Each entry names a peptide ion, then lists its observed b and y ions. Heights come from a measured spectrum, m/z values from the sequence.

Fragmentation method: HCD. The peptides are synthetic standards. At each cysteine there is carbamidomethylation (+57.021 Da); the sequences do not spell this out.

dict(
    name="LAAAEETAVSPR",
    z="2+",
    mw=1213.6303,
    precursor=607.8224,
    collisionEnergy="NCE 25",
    msms=[
    (1101.5535,115,"y11"),
    (1030.5164,697,"y10"),
    (959.4792,604,"y9"),
    (943.4731,42,"b10"),
    (888.4421,870,"y8"),
    (856.4411,149,"b9"),
    (759.3995,762,"y7"),
    (757.3727,120,"b8"),
    (686.3356,85,"b7"),
    (630.3569,688,"y6"),
    (585.2878,137,"b6"),
    (551.2804,96,"y11^2+"),
    (529.3093,438,"y5"),
    (515.7618,233,"y10^2+"),
    (480.2433,42,"y9^2+"),
    (458.2722,408,"y4"),
    (456.2453,202,"b5"),
    (444.7247,55,"y8^2+"),
    (359.2037,999,"y3"),
    (327.2027,310,"b4"),
    (272.1717,273,"y2"),
    (256.1656,682,"b3"),
    (185.1284,824,"b2"),
    (175.1190,25,"y1")
]
)

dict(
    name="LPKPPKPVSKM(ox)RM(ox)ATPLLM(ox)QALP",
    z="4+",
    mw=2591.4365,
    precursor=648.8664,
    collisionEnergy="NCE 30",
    msms=[
    (1182.6519,37,"b21^2+"),
    (1083.1040,126,"b19^2+"),
    (1070.5914,36,"y10"),
    (1009.5863,193,"b18^2+"),
    (953.0443,128,"b17^2+"),
    (896.5023,19,"b16^2+"),
    (847.9758,97,"b15^2+"),
    (827.1248,55,"y22^3+"),
    (826.4650,71,"b22^3+"),
    (788.7703,619,"b21^3+"),
    (765.0913,624,"b20^3+"),
    (752.0755,33,"y20^3+"),
    (722.4051,728,"b19^3+"),
    (673.3933,878,"b18^3+"),
    (661.4396,26,"b6"),
    (635.6986,458,"b17^3+"),
    (598.0039,44,"b16^3+"),
    (565.6530,54,"b15^3+"),
    (339.2391,145,"b3"),
    (229.1547,184,"y2"),
    (211.1441,81,"b2"),
    (116.0706,999,"y1")
]
)

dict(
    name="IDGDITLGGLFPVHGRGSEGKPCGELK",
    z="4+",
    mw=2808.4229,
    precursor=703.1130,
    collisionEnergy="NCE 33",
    msms=[
    (1707.8595,10,"y16"),
    (1492.7794,9,"b15"),
    (1374.6794,21,"y13"),
    (1148.5969,126,"y22^2+"),
    (1098.0731,160,"y21^2+"),
    (1041.5311,674,"y20^2+"),
    (1017.5034,12,"y9"),
    (1013.0204,120,"y19^2+"),
    (984.5096,55,"y18^2+"),
    (955.5095,17,"b10"),
    (927.9676,318,"y17^2+"),
    (899.4536,20,"y26^3+"),
    (888.4608,55,"y8"),
    (888.4464,55,"b26^3+"),
    (861.1112,10,"y25^3+"),
    (854.4334,999,"y16^2+"),
    (842.4254,48,"b9"),
    (831.4393,11,"y7"),
    (805.9070,77,"y15^2+"),
    (766.0671,49,"y22^3+"),
    (756.3728,204,"y14^2+"),
    (746.8934,11,"b15^2+"),
    (732.3845,101,"y21^3+"),
    (728.3825,15,"b7"),
    (703.3444,559,"y6"),
    (703.0359,20,"b21^3+"),
    (694.6898,207,"y20^3+"),
    (687.8433,107,"y13^2+"),
    (675.6827,38,"y19^3+"),
    (660.3376,9,"b20^3+"),
    (659.3326,11,"y12^2+"),
    (656.6755,12,"y18^3+"),
    (618.9808,168,"y17^3+"),
    (615.2985,72,"b6"),
    (606.2916,20,"y5"),
    (581.2820,7,"y11^2+"),
    (569.9580,246,"y16^3+"),
    (569.3055,28,"b17^3+"),
    (537.6071,9,"y15^3+"),
    (514.2507,44,"b5"),
    (504.5843,24,"y14^3+"),
    (446.2609,40,"y4"),
    (444.7340,16,"y8^2+"),
    (401.1667,535,"b4"),
    (389.2395,13,"y3"),
    (352.1758,32,"y6^2+"),
    (286.1397,172,"b3"),
    (260.1969,135,"y2"),
    (229.1183,400,"b2"),
    (147.1128,77,"y1")
]
)

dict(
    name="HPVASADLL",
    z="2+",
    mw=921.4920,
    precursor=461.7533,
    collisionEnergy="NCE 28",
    msms=[
    (791.4046,410,"b8"),
    (678.3206,999,"b7"),
    (563.2936,93,"b6"),
    (492.2565,69,"b5"),
    (405.2245,43,"b4"),
    (339.6639,19,"b7^2+"),
    (334.1874,38,"b3"),
    (282.1505,10,"b6^2+"),
    (245.1860,102,"y2"),
    (235.1190,147,"b2"),
    (132.1019,435,"y1")
]
)

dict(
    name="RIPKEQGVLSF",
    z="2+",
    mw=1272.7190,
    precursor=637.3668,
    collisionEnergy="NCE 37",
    msms=[
    (1108.6473,28,"b10"),
    (1021.6153,182,"b9"),
    (1004.5411,39,"y9"),
    (908.5312,408,"b8"),
    (809.4628,265,"b7"),
    (752.4413,278,"b6"),
    (624.3828,318,"b5"),
    (554.8273,61,"b10^2+"),
    (511.3113,113,"b9^2+"),
    (495.3402,338,"b4"),
    (454.7693,212,"b8^2+"),
    (405.2350,187,"b7^2+"),
    (376.7243,154,"b6^2+"),
    (367.2452,83,"b3"),
    (366.2024,49,"y3"),
    (312.6950,91,"b5^2+"),
    (270.1924,999,"b2"),
    (253.1183,805,"y2"),
    (166.0863,611,"y1")
]
)

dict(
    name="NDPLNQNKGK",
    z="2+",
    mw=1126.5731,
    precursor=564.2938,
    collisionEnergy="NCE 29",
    msms=[
    (898.5105,295,"y8"),
    (801.4577,48,"y7"),
    (688.3737,133,"y6"),
    (574.3307,33,"y5"),
    (507.2724,65,"y9^2+"),
    (449.7589,999,"y8^2+"),
    (446.2722,19,"y4"),
    (401.2325,19,"y7^2+"),
    (327.1299,36,"b3"),
    (230.0771,129,"b2"),
    (204.1343,70,"y2"),
    (147.1128,45,"y1")
]
)

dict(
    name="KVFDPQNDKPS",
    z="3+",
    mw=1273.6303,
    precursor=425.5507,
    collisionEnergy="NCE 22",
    msms=[
    (944.4472,8,"b8"),
    (785.3788,8,"y7"),
    (715.3774,77,"b6"),
    (688.3260,30,"y6"),
    (587.3188,50,"b5"),
    (585.3011,7,"b10^2+"),
    (560.2675,661,"y5"),
    (536.7747,8,"b9^2+"),
    (524.2407,5,"y9^2+"),
    (490.2660,999,"b4"),
    (472.7273,4,"b8^2+"),
    (450.7065,37,"y8^2+"),
    (446.2245,171,"y4"),
    (415.2138,10,"b7^2+"),
    (393.1931,394,"y7^2+"),
    (375.2391,105,"b3"),
    (331.1976,62,"y3"),
    (294.1630,52,"b5^2+"),
    (280.6374,36,"y5^2+"),
    (245.6366,16,"b4^2+"),
    (228.1707,46,"b2"),
    (203.1026,137,"y2"),
    (106.0499,34,"y1")
]
)

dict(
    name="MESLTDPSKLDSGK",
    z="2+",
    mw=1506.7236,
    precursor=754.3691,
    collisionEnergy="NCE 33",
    msms=[
    (1376.6903,32,"y13"),
    (1361.6254,11,"b13"),
    (1304.6039,10,"b12"),
    (1247.6478,208,"y12"),
    (1217.5718,77,"b11"),
    (1160.6157,82,"y11"),
    (1102.5449,25,"b10"),
    (1047.5317,392,"y10"),
    (989.4608,6,"b9"),
    (946.4840,252,"y9"),
    (831.4570,999,"y8"),
    (734.4043,45,"y7"),
    (688.8488,91,"y13^2+"),
    (677.2811,44,"b6"),
    (647.3723,54,"y6"),
    (624.3275,265,"y12^2+"),
    (580.8115,68,"y11^2+"),
    (562.2542,24,"b5"),
    (524.2695,64,"y10^2+"),
    (519.2773,118,"y5"),
    (473.7456,28,"y9^2+"),
    (461.2065,31,"b4"),
    (416.2322,76,"y8^2+"),
    (406.1932,121,"y4"),
    (348.1224,420,"b3"),
    (291.1663,295,"y3"),
    (261.0904,518,"b2"),
    (204.1343,87,"y2"),
    (147.1128,91,"y1")
]
)

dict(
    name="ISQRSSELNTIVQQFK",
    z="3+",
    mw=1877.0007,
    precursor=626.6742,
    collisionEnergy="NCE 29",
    msms=[
    (1229.6484,26,"b11"),
    (1116.5643,124,"b10"),
    (1015.5167,195,"b9"),
    (977.5414,132,"y8"),
    (901.4738,316,"b8"),
    (882.9656,151,"y15^2+"),
    (866.4548,13,"b15^2+"),
    (863.4985,226,"y7"),
    (839.4496,55,"y14^2+"),
    (788.3897,605,"b7"),
    (762.4509,320,"y6"),
    (659.3471,57,"b6"),
    (649.3668,999,"y5"),
    (615.3279,57,"b11^2+"),
    (572.3151,11,"b5"),
    (558.7858,185,"b10^2+"),
    (550.2984,324,"y4"),
    (508.2620,97,"b9^2+"),
    (485.2831,22,"b4"),
    (451.2405,40,"b8^2+"),
    (422.2398,115,"y3"),
    (394.6985,72,"b7^2+"),
    (381.7291,11,"y6^2+"),
    (329.1819,14,"b3"),
    (325.1870,37,"y5^2+"),
    (294.1812,98,"y2"),
    (201.1234,93,"b2"),
    (147.1128,93,"y1")
]
)

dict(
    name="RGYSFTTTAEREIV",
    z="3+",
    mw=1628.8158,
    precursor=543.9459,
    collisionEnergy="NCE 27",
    msms=[
    (1019.5367,25,"y9"),
    (918.4891,201,"y8"),
    (914.4366,55,"b8"),
    (817.4414,350,"y7"),
    (813.3890,146,"b7"),
    (756.8757,689,"b13^2+"),
    (716.3937,799,"y6"),
    (712.3413,312,"b6"),
    (700.3337,999,"b12^2+"),
    (645.3566,384,"y5"),
    (635.8124,43,"b11^2+"),
    (611.2936,447,"b5"),
    (516.3140,85,"y4"),
    (493.2405,71,"b9^2+"),
    (464.2252,197,"b4"),
    (377.1932,24,"b3"),
    (358.7005,17,"y6^2+"),
    (356.6743,111,"b6^2+"),
    (306.1505,18,"b5^2+"),
    (231.1703,53,"y2"),
    (118.0863,371,"y1")
]
)

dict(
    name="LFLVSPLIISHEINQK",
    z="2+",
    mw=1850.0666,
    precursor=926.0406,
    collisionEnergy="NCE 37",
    msms=[
    (1477.8373,21,"y13"),
    (1378.7689,122,"y12"),
    (1291.7368,199,"y11"),
    (1194.6841,44,"y10"),
    (1081.6000,61,"y9"),
    (968.5160,141,"y8"),
    (855.4319,197,"y7"),
    (768.3999,145,"y6"),
    (689.8881,20,"y12^2+"),
    (646.3721,61,"y11^2+"),
    (631.3409,76,"y5"),
    (502.2984,52,"y4"),
    (389.2143,69,"y3"),
    (374.2438,292,"b3"),
    (275.1714,56,"y2"),
    (261.1598,999,"b2"),
    (147.1128,26,"y1")
]
)

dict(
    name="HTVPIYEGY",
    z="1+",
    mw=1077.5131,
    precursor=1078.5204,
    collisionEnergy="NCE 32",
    msms=[
    (897.4465,45,"b8"),
    (840.4250,244,"b7"),
    (840.4138,244,"y7"),
    (741.3454,999,"y6"),
    (711.3824,80,"b6"),
    (644.2926,24,"y5"),
    (548.3191,194,"b5"),
    (531.2086,303,"y4"),
    (435.2350,36,"b4"),
    (368.1452,56,"y3"),
    (338.1823,567,"b3"),
    (239.1139,915,"b2"),
    (182.0812,29,"y1")
]
)

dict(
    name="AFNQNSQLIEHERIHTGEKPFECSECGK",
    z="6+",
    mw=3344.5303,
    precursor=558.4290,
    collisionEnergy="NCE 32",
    msms=[
    (1113.4340,501,"y9"),
    (869.3128,336,"y7"),
    (852.7372,161,"y21^3+"),
    (815.0425,429,"y20^3+"),
    (777.3478,814,"y19^3+"),
    (764.8240,271,"y13^2+"),
    (740.2702,533,"y6"),
    (734.3336,923,"y18^3+"),
    (706.3337,87,"b12^2+"),
    (688.6473,310,"y17^3+"),
    (662.2892,278,"b6"),
    (659.3293,134,"b17^3+"),
    (645.6331,135,"y16^3+"),
    (580.2396,386,"y5"),
    (575.2573,415,"b5"),
    (557.2206,753,"y9^2+"),
    (523.2586,90,"b13^3+"),
    (493.2075,312,"y4"),
    (461.2143,325,"b4"),
    (370.6387,89,"y6^2+"),
    (364.1649,999,"y3"),
    (333.1557,330,"b3"),
    (219.1128,921,"b2"),
    (204.1343,459,"y2"),
    (147.1128,461,"y1")
]
)

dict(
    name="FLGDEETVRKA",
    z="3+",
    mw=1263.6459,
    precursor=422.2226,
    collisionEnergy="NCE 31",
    msms=[
    (1004.5007,278,"y9"),
    (947.4792,110,"y8"),
    (832.4523,298,"y7"),
    (703.4097,710,"y6"),
    (574.3671,999,"y5"),
    (502.7540,513,"y9^2+"),
    (474.2433,150,"y8^2+"),
    (473.3195,314,"y4"),
    (416.7298,205,"y7^2+"),
    (374.2510,291,"y3"),
    (287.6872,97,"y5^2+"),
    (218.1499,117,"y2")
]
)